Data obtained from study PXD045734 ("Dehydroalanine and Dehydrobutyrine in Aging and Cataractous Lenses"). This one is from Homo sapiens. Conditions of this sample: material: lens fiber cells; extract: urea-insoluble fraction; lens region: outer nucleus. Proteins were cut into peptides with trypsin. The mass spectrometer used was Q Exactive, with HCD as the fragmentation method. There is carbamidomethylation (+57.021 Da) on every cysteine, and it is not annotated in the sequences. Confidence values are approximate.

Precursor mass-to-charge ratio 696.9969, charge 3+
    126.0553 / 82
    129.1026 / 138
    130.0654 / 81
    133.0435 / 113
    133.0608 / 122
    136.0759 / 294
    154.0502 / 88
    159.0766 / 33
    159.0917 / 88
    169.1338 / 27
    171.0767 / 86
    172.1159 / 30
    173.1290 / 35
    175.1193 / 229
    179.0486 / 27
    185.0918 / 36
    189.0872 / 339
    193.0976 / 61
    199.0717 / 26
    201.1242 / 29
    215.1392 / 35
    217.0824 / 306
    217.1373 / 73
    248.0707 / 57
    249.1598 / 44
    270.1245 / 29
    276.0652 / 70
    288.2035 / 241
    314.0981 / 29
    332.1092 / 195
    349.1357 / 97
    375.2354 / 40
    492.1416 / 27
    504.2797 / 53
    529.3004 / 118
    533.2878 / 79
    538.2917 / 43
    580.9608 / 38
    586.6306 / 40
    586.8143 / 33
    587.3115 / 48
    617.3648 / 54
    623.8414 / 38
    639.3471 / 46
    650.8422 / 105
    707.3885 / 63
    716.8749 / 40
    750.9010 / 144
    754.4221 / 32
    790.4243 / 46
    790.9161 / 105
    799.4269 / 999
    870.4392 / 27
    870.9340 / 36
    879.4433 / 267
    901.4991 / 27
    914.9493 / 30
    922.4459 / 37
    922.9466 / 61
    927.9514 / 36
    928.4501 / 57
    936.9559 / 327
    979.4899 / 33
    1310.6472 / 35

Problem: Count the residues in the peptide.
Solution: 17 residues in total.

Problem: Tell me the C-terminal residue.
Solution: R = arginine.

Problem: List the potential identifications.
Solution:
1. SEDCPSIQDRFHLSEIR [near certain]

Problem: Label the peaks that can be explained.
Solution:
- 799.4269: y13++
- 189.0872: a2
- 936.9559: y15++
- 217.0824: b2
- 879.4433: y14++
- 288.2035: y2
- 175.1193: y1
- 332.1092: b3
- 750.9010: y12++
- 529.3004: y8++
- 133.0435: C(cam) immonium
- 650.8422: y10++
- 790.9161: y13-NH3++
- 276.0652: internal DC
- 707.3885: y11++
- 248.0707: internal DC-CO
- 928.4501: y15-NH3++
- 617.3648: y5
- 504.2797: y4
- 790.4243: y13-H2O++
- 586.6306: y14+++
- 927.9514: y15-H2O++
- 870.9340: y14-NH3++
- 185.0918: internal PS
- 173.1290: internal SI-CO
- 586.8143: y9++
- 754.4221: y6
- 201.1242: internal SI
- 314.0981: b3-H2O
- 492.1416: b4
- 870.4392: y14-H2O++
- 901.4991: y7
- 199.0717: b2-H2O